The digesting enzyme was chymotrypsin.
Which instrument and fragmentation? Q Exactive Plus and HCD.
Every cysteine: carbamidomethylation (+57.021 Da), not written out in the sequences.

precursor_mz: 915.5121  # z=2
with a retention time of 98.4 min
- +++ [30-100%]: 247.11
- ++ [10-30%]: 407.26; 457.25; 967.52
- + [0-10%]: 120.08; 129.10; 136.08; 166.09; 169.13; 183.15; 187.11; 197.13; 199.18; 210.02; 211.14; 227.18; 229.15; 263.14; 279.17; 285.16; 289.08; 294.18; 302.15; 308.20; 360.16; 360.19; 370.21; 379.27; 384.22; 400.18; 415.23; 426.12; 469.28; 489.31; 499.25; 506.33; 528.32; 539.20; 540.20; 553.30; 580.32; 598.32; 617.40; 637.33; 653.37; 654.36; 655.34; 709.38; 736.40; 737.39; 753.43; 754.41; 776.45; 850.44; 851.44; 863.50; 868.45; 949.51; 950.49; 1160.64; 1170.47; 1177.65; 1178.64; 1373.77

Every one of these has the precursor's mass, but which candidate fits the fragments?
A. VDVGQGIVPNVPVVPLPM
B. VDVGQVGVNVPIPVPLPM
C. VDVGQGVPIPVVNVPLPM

B, which is VDVGQVGVNVPIPVPLPM. Tally of matched b and y ions: 5 for A, 13 for B and 6 for C.

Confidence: 99%
Fragment annotation: 247.11 is y2; 967.52 is b10; 457.25 is y4; 407.26 is int(VPIP); 211.14 is int(PI); 183.15 is int(PI-28); 653.37 is y6; 868.45 is b9; 197.13 is int(VP); 499.25 is b5; 754.41 is b8; 1177.65 is b12; 598.32 is b6; 863.50 is y8; 169.13 is int(VP-28); 655.34 is b7; 294.18 is int(PVP); 950.49 is b10-17; 285.16 is int(VGQ); 370.21 is int(VGVN); 308.20 is int(PIP); 949.51 is b10-18; 637.33 is b7-18; 617.40 is int(PIPVPL); 360.19 is y3; 1373.77 is b14; 736.40 is b8-18; 400.18 is int(DVGQ); 850.44 is b9-18; 187.11 is a2; 384.22 is int(VGQV)